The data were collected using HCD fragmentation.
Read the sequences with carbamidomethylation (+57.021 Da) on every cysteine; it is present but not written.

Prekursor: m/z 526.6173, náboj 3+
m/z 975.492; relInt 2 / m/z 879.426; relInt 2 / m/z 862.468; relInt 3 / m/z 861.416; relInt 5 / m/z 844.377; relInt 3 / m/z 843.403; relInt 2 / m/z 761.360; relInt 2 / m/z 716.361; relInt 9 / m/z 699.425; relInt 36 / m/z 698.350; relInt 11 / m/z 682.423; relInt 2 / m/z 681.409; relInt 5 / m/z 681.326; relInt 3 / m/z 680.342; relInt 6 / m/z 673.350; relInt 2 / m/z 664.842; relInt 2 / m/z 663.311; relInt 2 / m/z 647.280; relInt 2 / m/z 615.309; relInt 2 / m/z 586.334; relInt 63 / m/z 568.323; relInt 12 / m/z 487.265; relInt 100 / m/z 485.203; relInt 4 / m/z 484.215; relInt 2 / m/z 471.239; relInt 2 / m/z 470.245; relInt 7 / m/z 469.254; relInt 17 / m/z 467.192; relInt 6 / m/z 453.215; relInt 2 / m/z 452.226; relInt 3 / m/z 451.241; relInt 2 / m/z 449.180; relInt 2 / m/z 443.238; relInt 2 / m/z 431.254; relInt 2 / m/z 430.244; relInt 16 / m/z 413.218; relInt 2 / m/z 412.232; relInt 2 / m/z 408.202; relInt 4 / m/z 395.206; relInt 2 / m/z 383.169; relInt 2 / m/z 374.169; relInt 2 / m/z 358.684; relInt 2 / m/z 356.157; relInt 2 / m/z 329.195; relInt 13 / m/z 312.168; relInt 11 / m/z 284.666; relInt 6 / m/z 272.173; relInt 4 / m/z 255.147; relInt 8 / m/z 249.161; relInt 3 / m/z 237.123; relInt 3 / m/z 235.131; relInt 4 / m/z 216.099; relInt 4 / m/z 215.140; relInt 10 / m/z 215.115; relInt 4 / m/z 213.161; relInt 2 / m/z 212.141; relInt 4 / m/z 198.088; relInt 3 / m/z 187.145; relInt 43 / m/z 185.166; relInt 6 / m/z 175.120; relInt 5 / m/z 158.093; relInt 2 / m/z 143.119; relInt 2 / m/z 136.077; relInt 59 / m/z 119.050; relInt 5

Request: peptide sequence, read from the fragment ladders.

Given a precursor m/z of 526.6173 and a charge of 3+, the neutral mass equals 1576.830 Da.

y series, read from the C-terminus, starting from water plus a proton (19.018):
y1 175.120: +156.102 = R
y2 272.173: +97.053 = P
y3 329.195: +57.022 = G
y4 430.244: +101.049 = T
y5 487.265: +57.021 = G
y6 586.334: +99.069 = V
y7 699.425: +113.091 = L/I
Last y -> MH+ (whole peptide): 878.41 = residues not identified by this step

Series: b; read from: N-terminus; start: a proton (1.007):
b2 215.140: +214.133 = possibly L/I + T (order not shown)
b(n) 615.309: +400.169 = residues not identified by this step
b(n) 716.361: +101.052 = T
b(n) 879.426: +163.065 = Y

From these steps alone: (214.133 Da)(400.169 Da)TYLVGTGPR. Each L may be isoleucine.

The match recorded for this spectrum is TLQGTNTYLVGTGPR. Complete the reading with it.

214.133: TL, 214.132 by calculation
400.169: QGTN, 400.171 by calculation
Its calculated mass is 1576.821 Da, and the precursor gives 1576.830.

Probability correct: 0.99
Fragment annotation: Y immonium 136.077, y1-17 158.093, y1 175.120, internal LV-28 185.166, a2 187.145, internal TN-18 198.088, internal LV 213.161, b2 215.140, internal TN 216.099, y5-18^2 235.131, y2-17 255.147, y2 272.173, y6-18^2 284.666, y3-17 312.168, y3 329.195, internal GTNT 374.169, y4-18 412.232, y4-17 413.218, y4 430.244, y5-18 469.254, y5 487.265, y6-18 568.323, y6 586.334, b6 615.309, y13-18^2 673.350, y7-18 681.409, b7-18 698.350, y7 699.425, b7 716.361, b8-18 861.416, b8 879.426, b9-17 975.492